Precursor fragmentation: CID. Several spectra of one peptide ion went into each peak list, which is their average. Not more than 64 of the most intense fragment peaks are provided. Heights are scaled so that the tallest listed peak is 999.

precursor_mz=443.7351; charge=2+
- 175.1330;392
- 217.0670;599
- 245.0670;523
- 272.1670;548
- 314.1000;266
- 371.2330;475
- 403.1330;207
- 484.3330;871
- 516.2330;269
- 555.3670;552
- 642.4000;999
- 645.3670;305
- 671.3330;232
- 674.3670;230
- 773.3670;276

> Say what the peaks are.
y2 272.1670, b3-H2O 314.1000, y3 371.2330, b4 403.1330, y4 484.3330, b5 516.2330, y5 555.3670, y6 642.4000

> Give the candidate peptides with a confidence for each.
1) DESALVPR (high, 99%)

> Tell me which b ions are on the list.
b4 and b5.

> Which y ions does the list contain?
y2, y3, y4, y5 and y6.